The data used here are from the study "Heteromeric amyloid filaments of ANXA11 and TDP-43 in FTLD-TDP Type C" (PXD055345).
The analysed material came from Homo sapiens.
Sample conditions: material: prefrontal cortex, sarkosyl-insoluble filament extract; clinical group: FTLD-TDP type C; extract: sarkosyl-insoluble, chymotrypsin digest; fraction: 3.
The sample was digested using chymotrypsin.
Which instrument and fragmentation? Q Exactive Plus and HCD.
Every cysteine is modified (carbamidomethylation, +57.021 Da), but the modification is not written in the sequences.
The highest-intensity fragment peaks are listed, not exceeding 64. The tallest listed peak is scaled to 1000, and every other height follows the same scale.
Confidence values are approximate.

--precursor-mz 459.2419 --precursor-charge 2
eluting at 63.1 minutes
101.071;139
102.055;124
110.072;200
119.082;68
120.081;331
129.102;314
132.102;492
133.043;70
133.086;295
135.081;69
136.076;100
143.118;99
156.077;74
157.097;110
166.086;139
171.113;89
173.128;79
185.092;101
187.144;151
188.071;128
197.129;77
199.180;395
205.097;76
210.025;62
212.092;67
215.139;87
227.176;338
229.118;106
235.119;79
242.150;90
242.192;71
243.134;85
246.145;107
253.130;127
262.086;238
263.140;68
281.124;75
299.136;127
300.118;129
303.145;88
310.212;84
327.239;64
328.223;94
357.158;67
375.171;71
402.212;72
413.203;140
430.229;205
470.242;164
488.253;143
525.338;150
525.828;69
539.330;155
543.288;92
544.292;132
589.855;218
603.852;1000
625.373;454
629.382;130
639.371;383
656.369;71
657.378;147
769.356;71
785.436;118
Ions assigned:
132.102 y1 +L
246.145 y2 +N
430.229 y4 +PS
227.176 b2 +IL
328.223 b3 +T
488.253 b4 +C
229.118 y2-NH3
413.203 y4-NH3
310.212 b3-H2O
470.242 b4-H2O
769.356 b7-NH3
199.180 a2
281.124 internal-PSN-H2O
299.136 internal-PSN
357.158 internal-LTC-H2O
375.171 internal-LTC
133.043 immonium C(cam)
Peptide matches:
1) ILTCPSNL, probability 0.98
Modified residues: only the fixed ones; Chemical formula: C39H68N10O13S; Bond coverage: 5 of 7; Measured neutral mass: 916.469 Da